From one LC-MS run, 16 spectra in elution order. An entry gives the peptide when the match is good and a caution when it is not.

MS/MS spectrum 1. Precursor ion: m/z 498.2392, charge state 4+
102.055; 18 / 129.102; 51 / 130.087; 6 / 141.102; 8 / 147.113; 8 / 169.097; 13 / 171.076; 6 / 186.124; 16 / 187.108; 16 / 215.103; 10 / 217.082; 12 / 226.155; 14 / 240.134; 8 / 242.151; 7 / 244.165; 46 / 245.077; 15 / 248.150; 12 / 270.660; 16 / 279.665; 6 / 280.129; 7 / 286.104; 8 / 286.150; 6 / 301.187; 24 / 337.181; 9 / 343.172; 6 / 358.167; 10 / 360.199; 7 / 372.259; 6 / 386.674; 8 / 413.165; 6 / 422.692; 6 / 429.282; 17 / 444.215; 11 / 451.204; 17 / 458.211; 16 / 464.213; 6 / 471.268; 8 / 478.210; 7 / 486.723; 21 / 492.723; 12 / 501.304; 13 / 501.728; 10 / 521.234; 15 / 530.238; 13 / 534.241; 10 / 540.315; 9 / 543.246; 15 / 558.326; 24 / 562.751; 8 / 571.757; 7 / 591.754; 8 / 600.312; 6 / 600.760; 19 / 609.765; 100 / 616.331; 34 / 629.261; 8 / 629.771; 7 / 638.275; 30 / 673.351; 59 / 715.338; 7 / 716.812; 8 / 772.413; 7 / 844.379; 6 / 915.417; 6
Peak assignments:
147.11: y1 +K
244.17: y2 +P
429.28: y3 +K(+57.02)
558.33: y4 +E
279.67: y4²⁺
673.35: y5 +D
337.18: y5²⁺
772.41: y6 +V
464.21: y12³⁺
286.15: b2 +RE
343.17: b3 +G
471.27: b4 +K
600.31: b5 +E
715.34: b6 +D
358.17: b6²⁺
844.38: b7 +E
422.69: b7²⁺
915.42: b8 +A
458.21: b8²⁺
501.73: b9²⁺ +S
609.77: b11²⁺ +TD
716.81: b13²⁺ +VD
478.21: b13³⁺
129.10: y1-H2O
130.09: y1-NH3
226.16: y2-H2O
540.32: y4-H2O
270.66: y4-H2O²⁺
492.72: b9-H2O²⁺
543.25: b10-H2O²⁺
600.76: b11-H2O²⁺
186.12: internal GK
187.11: internal DV-CO
215.10: internal DV
217.08: internal TD
245.08: internal ED
102.06: immonium E
Plausible peptides: {"REGKEDEASTDVDEK(+57.02)PK": "50%", "REGKEDEASTDVDE(+57.02)KPK": "25%", "anything else": "25%"}
Same sequence; the site is what is uncertain.
Neutral mass: 1988.928 Da

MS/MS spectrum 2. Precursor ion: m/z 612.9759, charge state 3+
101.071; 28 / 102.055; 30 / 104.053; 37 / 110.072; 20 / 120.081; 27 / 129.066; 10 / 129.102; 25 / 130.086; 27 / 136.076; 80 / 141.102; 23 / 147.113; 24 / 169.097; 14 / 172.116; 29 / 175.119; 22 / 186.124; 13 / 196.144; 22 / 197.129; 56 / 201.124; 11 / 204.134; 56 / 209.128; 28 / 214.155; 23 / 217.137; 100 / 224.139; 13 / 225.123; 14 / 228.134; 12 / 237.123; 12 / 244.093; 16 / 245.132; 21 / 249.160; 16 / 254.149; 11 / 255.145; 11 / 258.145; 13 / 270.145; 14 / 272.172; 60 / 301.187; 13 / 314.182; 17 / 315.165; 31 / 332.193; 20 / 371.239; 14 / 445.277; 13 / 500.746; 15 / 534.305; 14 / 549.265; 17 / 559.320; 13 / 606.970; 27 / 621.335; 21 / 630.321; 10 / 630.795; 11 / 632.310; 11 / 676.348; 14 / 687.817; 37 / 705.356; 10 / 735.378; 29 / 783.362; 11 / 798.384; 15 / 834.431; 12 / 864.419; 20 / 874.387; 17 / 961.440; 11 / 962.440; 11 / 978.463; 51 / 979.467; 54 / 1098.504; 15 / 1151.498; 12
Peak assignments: no ion series assigned
Plausible peptides: unidentified
Neutral mass: 1835.906 Da

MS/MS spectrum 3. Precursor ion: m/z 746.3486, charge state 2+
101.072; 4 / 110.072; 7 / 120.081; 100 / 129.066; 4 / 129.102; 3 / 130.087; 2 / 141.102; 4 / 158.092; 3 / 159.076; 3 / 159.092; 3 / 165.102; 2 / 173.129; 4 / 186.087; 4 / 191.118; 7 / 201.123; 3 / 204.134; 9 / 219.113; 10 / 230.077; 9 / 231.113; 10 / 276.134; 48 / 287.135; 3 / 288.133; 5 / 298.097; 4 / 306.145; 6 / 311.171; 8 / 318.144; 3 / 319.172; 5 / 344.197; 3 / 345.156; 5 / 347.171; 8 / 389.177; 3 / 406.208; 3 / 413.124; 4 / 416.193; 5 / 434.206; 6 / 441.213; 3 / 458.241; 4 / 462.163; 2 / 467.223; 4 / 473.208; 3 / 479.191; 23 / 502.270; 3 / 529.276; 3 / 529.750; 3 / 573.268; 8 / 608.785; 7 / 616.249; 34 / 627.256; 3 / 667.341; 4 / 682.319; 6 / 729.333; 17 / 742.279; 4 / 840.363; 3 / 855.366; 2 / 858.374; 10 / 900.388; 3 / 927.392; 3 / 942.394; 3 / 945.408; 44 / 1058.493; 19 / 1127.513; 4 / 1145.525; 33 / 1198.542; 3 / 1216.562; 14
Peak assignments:
479.19: y3 +C(+57.02)D(+57.02)K
616.25: y4 +H
729.33: y5 +L
858.37: y6 +E
945.41: y7 +S
473.21: y7²⁺
1058.49: y8 +L
529.75: y8²⁺
1145.53: y9 +S
573.27: y9²⁺
1216.56: y10 +A
608.79: y10²⁺
682.32: y11²⁺ +F
129.07: b2 +GA
276.13: b3 +F
347.17: b4 +A
434.21: b5 +S
129.10: y1-H2O
130.09: y1-NH3
462.16: y3-NH3
840.36: y6-H2O
927.39: y7-H2O
1127.51: y9-H2O
1198.54: y10-H2O
416.19: b5-H2O
529.28: b6-H2O
101.07: a2
406.21: a5
159.08: internal AS
173.13: internal SL-CO
191.12: internal AF-CO
201.12: internal SL
219.11: internal AF
288.13: internal FAS-H2O
298.10: internal HC(+57.02)
306.15: internal FAS
467.22: internal SELH
110.07: immonium H
120.08: immonium F
Plausible peptides: {"GAFASLSELHC(+57.02)D(+57.02)K": "70%", "anything else": "30%"}
Neutral mass: 1490.683 Da

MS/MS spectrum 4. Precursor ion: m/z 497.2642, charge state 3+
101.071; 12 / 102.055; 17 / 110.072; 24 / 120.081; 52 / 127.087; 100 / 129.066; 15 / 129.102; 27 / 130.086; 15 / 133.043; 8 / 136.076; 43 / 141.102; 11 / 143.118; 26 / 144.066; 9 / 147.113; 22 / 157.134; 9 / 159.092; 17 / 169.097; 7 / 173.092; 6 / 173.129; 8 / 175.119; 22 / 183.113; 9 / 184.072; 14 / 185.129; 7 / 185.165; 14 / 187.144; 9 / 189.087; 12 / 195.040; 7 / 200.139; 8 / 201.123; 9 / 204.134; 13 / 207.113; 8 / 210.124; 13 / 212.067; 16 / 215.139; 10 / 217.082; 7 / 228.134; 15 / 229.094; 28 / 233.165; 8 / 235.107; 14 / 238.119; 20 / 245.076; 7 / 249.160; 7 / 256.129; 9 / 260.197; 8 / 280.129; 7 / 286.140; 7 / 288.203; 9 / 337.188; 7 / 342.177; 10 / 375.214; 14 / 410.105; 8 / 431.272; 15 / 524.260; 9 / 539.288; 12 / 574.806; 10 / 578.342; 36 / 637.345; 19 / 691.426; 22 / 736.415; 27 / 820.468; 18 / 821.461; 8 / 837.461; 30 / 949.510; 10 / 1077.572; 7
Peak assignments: no ion series assigned
Plausible peptides: unknown
Neutral mass: 1488.771 Da

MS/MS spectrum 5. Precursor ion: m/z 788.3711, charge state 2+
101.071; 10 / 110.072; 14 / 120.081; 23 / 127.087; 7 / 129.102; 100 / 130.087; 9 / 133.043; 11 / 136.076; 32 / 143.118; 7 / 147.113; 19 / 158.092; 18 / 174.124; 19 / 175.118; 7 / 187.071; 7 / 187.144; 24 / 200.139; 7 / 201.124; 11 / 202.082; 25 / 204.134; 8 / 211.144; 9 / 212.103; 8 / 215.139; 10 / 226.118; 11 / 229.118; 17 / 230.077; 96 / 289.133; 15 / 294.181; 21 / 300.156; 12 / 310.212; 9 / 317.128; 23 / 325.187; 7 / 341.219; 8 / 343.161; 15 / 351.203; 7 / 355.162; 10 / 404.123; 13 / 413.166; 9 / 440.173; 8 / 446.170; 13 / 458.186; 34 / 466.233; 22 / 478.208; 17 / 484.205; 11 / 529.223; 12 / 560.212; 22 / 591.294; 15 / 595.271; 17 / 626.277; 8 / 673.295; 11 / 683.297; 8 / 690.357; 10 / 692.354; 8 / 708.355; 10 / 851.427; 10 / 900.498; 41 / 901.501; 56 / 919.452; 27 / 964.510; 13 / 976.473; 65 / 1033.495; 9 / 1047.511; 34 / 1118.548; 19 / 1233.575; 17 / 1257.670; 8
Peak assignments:
147.11: y1 +K
294.18: y2 +F
466.23: y4 +GD
595.27: y5 +E
708.36: y6 +L
919.45: y8 +PN
976.47: y9 +G
1047.51: y10 +A
1118.55: y11 +A
1233.58: y12 +D
230.08: b2 +(+57.02)-GD
343.16: b3 +L
458.19: b4 +D
529.22: b5 +A
129.10: y1-H2O
130.09: y1-NH3
440.17: b4-H2O
202.08: a2
187.07: internal DA
201.12: internal DL-CO
212.10: internal PN
226.12: internal AGP
229.12: internal DL
300.16: internal LDA
325.19: internal PNL
626.28: internal PNLEGD
120.08: immonium F
Plausible peptides: {"(+57.02)-GDLDAAGPNLEGDFK": "65%", "GD(+57.02)LDAAGPNLEGDFK": "5%", "anything else": "30%"}
Same sequence; the site is what is uncertain.
Neutral mass: 1574.728 Da

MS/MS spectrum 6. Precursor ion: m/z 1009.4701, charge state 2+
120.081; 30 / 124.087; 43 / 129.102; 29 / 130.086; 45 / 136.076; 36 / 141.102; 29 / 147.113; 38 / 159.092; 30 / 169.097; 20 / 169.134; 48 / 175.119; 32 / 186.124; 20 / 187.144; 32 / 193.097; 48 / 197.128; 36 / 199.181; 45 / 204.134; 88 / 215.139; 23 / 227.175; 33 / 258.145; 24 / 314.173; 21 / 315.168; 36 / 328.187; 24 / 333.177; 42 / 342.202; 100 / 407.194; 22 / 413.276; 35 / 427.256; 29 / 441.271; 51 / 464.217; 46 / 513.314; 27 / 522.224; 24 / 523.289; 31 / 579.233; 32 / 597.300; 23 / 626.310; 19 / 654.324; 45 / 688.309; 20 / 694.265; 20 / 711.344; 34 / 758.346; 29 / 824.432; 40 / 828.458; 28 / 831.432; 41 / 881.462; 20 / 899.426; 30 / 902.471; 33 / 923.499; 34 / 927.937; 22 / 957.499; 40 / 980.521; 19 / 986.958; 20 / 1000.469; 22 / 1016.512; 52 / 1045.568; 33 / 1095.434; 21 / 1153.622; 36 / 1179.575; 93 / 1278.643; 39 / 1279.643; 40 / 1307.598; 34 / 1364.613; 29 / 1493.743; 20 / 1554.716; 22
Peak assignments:
147.11: y1 +K
333.18: y2 +E(+57.02)
464.22: y3 +M
694.27: y5 +DD
1095.43: y8 +TNW
758.35: y12²⁺
927.94: y15²⁺ +PIE
923.50: b8
1554.72: b13
129.10: y1-H2O
130.09: y1-NH3
315.17: y2-H2O
654.32: b11-NH3²⁺
711.34: b12-H2O²⁺
1000.47: p-H2O²⁺
136.08: immonium Y
159.09: immonium W
Plausible peptides: {"YPIEHGIITNWDDME(+57.02)K": "60%", "YPIEHGIITNWDDMEK(+57.02)": "10%", "anything else": "30%"}
Same sequence; the site is what is uncertain.
Neutral mass: 2016.926 Da

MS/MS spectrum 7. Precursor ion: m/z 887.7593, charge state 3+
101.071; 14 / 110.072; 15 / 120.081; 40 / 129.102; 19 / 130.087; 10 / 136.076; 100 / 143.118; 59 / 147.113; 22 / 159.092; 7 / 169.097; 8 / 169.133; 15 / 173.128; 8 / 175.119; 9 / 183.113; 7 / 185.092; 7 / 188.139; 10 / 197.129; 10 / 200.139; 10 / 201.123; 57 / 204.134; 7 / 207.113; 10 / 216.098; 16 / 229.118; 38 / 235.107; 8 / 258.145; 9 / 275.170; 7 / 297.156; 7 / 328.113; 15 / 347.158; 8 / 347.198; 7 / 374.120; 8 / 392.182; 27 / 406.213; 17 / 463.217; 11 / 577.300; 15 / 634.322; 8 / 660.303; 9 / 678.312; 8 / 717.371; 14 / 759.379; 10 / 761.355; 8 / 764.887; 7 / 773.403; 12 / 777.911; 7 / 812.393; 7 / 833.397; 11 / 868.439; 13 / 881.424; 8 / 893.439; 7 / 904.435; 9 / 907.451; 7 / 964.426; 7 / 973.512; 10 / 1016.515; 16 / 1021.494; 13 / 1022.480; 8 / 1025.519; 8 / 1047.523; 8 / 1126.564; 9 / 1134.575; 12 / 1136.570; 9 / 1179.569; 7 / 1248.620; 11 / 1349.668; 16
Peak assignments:
147.11: y1 +K
275.17: y2 +Q
406.21: y3 +M
229.12: b2 +DL
392.18: b3 +Y
463.22: b4 +A
678.31: b6 +NT
129.10: y1-H2O
130.09: y1-NH3
258.15: y2-NH3
833.40: y15-H2O²⁺
660.30: b6-H2O
1016.52: b10-H2O
201.12: a2
881.42: p-H2O³⁺
216.10: internal GGT
101.07: immonium Q
136.08: immonium Y
Plausible peptides: {"DLYANTVLSGGTTMYPDIADRMQK selected as M+1": "25%", "DLYANTVLSGGTTMYPDIADR(+0.98)MQK": "10%", "anything else": "65%"}
Either deamidation, or the instrument picked a heavier isotope.
Neutral mass: 2660.256 Da (M+1 peak)

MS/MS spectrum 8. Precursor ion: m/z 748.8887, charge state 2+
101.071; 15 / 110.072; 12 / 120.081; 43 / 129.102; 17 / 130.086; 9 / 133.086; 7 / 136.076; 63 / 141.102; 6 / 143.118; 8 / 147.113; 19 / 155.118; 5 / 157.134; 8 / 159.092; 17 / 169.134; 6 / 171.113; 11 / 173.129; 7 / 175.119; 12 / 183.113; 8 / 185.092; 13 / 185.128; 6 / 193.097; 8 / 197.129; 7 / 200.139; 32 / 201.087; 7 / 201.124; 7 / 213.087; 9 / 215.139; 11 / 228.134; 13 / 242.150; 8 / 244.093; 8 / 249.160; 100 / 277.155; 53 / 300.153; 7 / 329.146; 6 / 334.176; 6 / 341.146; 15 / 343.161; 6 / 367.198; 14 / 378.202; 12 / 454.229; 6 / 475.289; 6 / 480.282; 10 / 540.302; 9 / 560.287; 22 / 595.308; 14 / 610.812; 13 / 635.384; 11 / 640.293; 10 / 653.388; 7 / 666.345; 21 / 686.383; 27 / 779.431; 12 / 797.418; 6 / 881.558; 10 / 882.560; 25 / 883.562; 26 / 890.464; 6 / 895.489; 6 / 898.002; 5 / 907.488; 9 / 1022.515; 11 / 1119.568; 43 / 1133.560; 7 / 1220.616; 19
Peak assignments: no ion series assigned
Plausible peptides: no reliable match
Neutral mass: 1495.763 Da

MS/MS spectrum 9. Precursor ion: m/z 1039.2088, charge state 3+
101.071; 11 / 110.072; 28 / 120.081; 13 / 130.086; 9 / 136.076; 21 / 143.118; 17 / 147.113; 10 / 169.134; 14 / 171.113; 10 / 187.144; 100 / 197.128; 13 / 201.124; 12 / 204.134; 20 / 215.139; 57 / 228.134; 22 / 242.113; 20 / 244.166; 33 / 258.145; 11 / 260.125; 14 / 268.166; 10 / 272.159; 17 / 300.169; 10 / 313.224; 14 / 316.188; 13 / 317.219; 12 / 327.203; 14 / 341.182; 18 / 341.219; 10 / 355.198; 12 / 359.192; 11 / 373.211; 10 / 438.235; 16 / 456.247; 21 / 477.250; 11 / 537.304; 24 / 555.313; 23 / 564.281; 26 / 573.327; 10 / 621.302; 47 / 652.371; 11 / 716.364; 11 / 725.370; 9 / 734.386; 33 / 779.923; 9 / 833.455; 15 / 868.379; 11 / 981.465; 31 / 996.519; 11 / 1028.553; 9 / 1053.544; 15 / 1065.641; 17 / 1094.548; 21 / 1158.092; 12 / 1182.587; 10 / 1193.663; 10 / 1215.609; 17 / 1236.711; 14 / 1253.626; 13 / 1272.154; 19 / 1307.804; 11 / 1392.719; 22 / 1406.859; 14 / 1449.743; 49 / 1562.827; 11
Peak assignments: no ion series assigned
Plausible peptides: none found
Neutral mass: 3114.605 Da

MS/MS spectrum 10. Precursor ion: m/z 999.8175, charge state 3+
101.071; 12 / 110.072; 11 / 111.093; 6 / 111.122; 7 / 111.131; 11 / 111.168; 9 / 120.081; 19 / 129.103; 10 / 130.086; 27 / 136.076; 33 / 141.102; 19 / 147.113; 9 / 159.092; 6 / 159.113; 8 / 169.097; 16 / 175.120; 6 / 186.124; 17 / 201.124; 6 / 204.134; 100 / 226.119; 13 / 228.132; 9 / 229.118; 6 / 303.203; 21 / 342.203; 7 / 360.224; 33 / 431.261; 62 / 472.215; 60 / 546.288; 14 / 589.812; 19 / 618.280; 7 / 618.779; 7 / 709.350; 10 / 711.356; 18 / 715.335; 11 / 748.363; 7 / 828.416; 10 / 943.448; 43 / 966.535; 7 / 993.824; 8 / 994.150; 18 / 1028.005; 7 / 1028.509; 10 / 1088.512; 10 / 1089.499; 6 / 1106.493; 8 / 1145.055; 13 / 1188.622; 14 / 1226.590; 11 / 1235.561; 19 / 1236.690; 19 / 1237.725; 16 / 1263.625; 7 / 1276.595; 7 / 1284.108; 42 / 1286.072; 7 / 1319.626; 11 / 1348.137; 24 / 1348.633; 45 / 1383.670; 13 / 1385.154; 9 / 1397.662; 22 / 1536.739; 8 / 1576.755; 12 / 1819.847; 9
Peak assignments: no ion series assigned
Plausible peptides: no confident match
Neutral mass: 2996.431 Da

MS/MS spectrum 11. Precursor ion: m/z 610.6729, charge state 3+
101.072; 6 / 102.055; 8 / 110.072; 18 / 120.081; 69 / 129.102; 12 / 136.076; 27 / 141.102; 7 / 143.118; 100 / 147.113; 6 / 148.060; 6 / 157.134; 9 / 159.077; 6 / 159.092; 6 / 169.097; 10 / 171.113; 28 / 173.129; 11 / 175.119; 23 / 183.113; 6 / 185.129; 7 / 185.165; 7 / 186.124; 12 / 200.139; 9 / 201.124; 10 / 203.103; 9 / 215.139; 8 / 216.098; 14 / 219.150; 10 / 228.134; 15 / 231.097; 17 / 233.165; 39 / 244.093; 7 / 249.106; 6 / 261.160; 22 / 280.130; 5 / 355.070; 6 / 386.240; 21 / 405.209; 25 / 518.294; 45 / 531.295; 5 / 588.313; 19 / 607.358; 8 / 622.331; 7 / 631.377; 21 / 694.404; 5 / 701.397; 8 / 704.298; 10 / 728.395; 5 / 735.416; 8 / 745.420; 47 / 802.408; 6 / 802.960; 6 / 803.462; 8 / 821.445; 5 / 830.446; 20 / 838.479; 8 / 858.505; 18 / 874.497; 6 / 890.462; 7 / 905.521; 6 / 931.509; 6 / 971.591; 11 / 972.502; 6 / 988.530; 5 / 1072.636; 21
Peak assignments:
175.12: y1 +R
405.21: y3 +TE
518.29: y4 +L
631.38: y5 +I
745.42: y6 +N
858.51: y7 +I
971.59: y8 +L
1072.64: y9 +T
830.45: y14²⁺
171.11: b2 +GL
228.13: b3 +G
972.50: b9
728.40: y6-NH3
821.45: y14-H2O²⁺
143.12: a2
200.14: a3
159.08: internal GT
203.10: internal TE-CO
215.14: internal TL
231.10: internal TE
102.06: immonium E
Plausible peptides: {"GLGTDEK(+57.02)TLINILTER": "30%", "GLGTD(+57.02)EKTLINILTER": "20%", "GLGTDE(+57.02)KTLINILTER": "20%", "anything else": "30%"}
Same sequence; the site is what is uncertain.
Neutral mass: 1828.997 Da

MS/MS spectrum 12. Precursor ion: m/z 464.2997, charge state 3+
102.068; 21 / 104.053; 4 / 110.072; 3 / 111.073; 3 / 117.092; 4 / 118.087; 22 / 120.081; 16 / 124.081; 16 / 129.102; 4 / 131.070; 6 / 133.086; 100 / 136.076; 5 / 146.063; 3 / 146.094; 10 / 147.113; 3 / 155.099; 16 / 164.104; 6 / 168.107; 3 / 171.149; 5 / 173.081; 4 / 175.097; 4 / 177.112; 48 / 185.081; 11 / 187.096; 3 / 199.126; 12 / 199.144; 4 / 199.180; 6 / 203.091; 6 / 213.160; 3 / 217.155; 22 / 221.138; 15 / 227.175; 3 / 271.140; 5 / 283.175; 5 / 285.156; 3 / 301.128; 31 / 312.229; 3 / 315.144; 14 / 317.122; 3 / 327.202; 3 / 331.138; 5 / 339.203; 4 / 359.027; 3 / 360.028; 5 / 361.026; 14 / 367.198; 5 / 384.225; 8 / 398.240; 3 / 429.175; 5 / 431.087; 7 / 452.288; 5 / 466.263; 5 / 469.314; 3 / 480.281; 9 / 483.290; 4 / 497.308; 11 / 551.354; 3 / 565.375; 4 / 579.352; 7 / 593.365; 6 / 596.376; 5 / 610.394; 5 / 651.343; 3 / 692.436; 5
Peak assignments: no ion series assigned
Plausible peptides: none found
Neutral mass: 1389.877 Da

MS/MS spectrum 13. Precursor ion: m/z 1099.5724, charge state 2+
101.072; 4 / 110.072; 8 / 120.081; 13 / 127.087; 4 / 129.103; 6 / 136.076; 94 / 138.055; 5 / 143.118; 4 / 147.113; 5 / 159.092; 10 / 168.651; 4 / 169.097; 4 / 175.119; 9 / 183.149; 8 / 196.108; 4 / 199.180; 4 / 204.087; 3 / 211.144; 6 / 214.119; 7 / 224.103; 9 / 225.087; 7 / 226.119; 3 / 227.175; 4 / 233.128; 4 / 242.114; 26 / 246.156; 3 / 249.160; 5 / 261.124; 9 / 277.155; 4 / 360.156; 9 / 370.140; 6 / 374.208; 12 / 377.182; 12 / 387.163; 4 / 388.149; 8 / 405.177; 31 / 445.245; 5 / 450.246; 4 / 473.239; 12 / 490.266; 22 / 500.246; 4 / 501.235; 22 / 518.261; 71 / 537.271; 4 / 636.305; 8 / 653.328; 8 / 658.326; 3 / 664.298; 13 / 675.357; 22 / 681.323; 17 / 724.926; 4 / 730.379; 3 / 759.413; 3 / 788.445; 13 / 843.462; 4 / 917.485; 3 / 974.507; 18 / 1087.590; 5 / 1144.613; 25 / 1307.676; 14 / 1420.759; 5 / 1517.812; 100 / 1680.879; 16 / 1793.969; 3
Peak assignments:
175.12: y1 +R
246.16: y2 +A
450.25: y4 +GF
675.36: y6 +PQ
788.45: y7 +L
917.49: y8 +E
974.51: y9 +G
1087.59: y10 +L
1144.61: y11 +G
1307.68: y12 +Y
1420.76: y13 +L
1517.81: y14 +P
759.41: y14²⁺
1680.88: y15 +Y
1793.97: y16 +L
242.11: b2 +(+57.02)-SP
405.18: b3 +Y
518.26: b4 +L
681.32: b5 +Y
658.33: y6-NH3
224.10: b2-H2O
387.16: b3-H2O
500.25: b4-H2O
214.12: a2
377.18: a3
490.27: a4
653.33: a5
183.15: internal PL-CO
211.14: internal PL
226.12: internal PQ
233.13: internal PY-CO
249.16: internal YL-CO
261.12: internal PY
277.16: internal YL
374.21: internal PYL
537.27: internal PYLY
101.07: immonium Q
120.08: immonium F
136.08: immonium Y
Plausible peptides: {"(+57.02)-SPYLYPLYGLGELPQGFAR": "60%", "anything else": "40%"}
Neutral mass: 2197.130 Da

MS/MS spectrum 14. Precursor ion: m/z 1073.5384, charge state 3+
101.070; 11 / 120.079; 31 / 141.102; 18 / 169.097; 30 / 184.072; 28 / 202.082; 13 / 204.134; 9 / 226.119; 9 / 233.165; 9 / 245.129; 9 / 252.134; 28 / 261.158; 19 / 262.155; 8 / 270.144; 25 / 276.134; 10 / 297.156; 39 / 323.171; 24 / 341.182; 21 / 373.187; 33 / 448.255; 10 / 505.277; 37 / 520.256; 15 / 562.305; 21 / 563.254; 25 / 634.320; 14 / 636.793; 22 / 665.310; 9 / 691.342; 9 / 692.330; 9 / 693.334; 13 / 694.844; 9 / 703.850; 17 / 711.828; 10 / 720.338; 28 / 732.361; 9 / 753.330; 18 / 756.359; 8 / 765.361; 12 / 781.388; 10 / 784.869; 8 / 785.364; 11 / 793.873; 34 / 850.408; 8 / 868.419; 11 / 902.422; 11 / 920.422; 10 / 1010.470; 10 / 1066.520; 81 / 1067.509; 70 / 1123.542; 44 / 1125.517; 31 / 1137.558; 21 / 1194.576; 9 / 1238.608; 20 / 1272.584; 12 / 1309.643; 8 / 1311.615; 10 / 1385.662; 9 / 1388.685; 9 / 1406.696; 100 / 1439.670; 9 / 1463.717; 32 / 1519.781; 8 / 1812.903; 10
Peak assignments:
204.13: y2 +GK
448.26: y4 +PF
505.28: y5 +G
634.32: y6 +E
781.39: y7 +F
868.42: y8 +S
1066.52: y10 +PT
1137.56: y11 +A
1238.61: y12 +T
1309.64: y13 +A
1406.70: y14 +P
703.85: y14²⁺
1519.78: y15 +L
202.08: b2 +(+57.02)-GS
920.42: b9
1311.62: b12 +FPF
1439.67: b13 +Q
720.34: b13²⁺
793.87: b14²⁺ +F
850.41: b15²⁺ +L
1812.90: b16 +L
1388.69: y14-H2O
694.84: y14-H2O²⁺
184.07: b2-H2O
297.16: b3-H2O
711.83: b13-NH3²⁺
784.87: b14-H2O²⁺
785.36: b14-NH3²⁺
141.10: internal PA-CO
169.10: internal PA
226.12: internal PAG
233.17: internal FL-CO
245.13: internal FP
252.13: internal PAT-H2O
261.16: internal FL
270.14: internal PAT
276.13: internal FQ
341.18: internal PATA
373.19: internal PFQ
520.26: internal FPFQ
101.07: immonium Q
120.08: immonium F
Plausible peptides: {"(+57.02)-GSLPAGEHNFPFQFLLPATAPTSFEGPFGK": "70%", "anything else": "30%"}
Neutral mass: 3217.593 Da

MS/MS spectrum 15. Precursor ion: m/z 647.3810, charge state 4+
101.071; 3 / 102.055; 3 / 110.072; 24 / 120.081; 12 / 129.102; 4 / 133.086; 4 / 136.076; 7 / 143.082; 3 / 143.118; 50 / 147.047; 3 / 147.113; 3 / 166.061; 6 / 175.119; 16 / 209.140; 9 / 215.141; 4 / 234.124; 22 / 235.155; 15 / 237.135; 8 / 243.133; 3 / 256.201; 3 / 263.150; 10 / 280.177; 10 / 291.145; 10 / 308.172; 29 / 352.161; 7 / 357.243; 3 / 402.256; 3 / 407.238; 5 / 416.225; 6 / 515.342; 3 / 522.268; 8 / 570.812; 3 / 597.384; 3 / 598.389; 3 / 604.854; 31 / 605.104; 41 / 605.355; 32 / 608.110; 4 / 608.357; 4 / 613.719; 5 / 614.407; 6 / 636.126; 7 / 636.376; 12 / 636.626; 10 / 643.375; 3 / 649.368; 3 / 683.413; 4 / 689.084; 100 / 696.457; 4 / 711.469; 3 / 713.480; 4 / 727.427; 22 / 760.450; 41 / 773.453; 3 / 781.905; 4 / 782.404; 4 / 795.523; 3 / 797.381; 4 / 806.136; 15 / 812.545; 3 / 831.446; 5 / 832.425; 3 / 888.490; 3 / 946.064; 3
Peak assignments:
175.12: y1 +R
402.26: y3 +AR
515.34: y4 +L
614.41: y5 +V
713.48: y6 +V
357.24: y6²⁺
812.55: y7 +V
598.39: y11²⁺
711.47: y13²⁺ +LL
613.72: y16³⁺ +NFR
689.08: y18³⁺ +PE
727.43: y19³⁺ +D
760.45: y20³⁺ +V
308.17: b2 +LH(+57.02)
407.24: b3 +V
522.27: b4 +D
781.91: b13²⁺
831.45: b14²⁺ +V
597.38: y5-NH3
696.46: y6-NH3
795.52: y7-NH3
280.18: a2
102.06: immonium E
110.07: immonium H
120.08: immonium F
782.40: b13²⁺+i
Plausible peptides: {"LH(+57.02)VDPENFRLLGNVLVVVLARR": "65%", "(+57.02)-LHVDPENFRLLGNVLVVVLARR": "20%", "anything else": "15%"}
Same sequence; the site is what is uncertain.
Neutral mass: 2585.495 Da

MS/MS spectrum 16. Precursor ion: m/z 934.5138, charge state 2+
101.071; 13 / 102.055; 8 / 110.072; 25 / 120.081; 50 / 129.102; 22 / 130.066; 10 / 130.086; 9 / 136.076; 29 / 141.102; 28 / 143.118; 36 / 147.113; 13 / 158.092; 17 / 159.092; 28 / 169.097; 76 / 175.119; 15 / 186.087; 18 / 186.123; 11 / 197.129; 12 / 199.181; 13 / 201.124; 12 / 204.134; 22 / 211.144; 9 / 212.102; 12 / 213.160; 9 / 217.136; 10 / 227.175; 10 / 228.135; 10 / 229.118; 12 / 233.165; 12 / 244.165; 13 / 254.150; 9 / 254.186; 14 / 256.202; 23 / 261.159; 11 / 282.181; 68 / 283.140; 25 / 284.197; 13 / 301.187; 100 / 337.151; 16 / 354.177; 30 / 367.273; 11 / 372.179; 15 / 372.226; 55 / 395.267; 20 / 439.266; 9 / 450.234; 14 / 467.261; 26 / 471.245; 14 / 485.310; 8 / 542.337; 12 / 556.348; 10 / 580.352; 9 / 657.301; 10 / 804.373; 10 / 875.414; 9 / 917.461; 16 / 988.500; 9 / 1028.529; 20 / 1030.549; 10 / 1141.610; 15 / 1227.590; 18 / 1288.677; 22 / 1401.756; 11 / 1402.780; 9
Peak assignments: no ion series assigned
Plausible peptides: unassigned
Neutral mass: 1867.013 Da

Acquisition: Species listed for the study: Homo sapiens and Mus musculus. Conditions of this sample: strain: 4T1 (breast cancer cell line); material: exosomes from cell culture supernatant; extract: sequential ultracentrifugation, tryptic digest. The protease here was trypsin. Ions fragmented via HCD.